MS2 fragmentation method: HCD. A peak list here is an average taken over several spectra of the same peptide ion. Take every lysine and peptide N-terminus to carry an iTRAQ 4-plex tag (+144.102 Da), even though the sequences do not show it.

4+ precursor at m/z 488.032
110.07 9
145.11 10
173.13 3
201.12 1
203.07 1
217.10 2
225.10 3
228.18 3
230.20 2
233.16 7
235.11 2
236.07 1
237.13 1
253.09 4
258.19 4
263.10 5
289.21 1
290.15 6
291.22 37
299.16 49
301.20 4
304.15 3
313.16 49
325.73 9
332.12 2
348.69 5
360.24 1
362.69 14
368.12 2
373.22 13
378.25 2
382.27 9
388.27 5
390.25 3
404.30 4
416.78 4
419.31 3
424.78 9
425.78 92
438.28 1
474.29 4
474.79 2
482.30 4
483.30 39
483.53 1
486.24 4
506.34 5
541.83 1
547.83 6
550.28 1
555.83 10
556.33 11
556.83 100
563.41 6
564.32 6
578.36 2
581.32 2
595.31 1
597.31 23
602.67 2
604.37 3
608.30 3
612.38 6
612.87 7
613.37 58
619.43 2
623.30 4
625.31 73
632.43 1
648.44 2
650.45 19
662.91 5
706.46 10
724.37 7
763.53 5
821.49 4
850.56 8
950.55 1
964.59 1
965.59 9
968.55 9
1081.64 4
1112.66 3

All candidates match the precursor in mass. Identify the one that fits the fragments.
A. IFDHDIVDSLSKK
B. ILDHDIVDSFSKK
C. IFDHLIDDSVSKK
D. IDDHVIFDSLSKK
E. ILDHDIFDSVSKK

IDDHVIFDSLSKK (D).

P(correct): 99%
Matched peaks: 110.07 [imm(H)]; 145.11 [tag ion]; 173.13 [int SL-CO]; 201.12 [int SL]; 203.07 [int DS]; 225.10 [int DH-CO]; 230.20 [a1]; 235.11 [int FD-CO]; 237.13 [int HV]; 253.09 [int DH]; 258.19 [b1]; 263.10 [int FD]; 291.22 [y1]; 304.15 [b4-H2O^2]; 313.16 [b4^2]; 325.73 [y3^2]; 360.24 [int SK]; 362.69 [b5^2]; 368.12 [int DDH]; 373.22 [b2]; 382.27 [y4^2]; 416.78 [y5-H2O^2]; 425.78 [y5^2]; 474.29 [y6-H2O^2]; 474.79 [y6-NH3^2]; 483.30 [y6^2]; 483.53 [p-H2O^4]; 547.83 [y7-H2O^2]; 550.28 [b8^2]; 556.83 [y7^2]; 563.41 [y2]; 597.31 [a4]; 604.37 [y8-H2O^2]; 613.37 [y8^2]; 625.31 [b4]; 632.43 [y3-H2O]; 650.45 [y3]; 662.91 [y9^2]; 724.37 [b5]; 763.53 [y4]; 850.56 [y5]; 965.59 [y6]; 1112.66 [y7]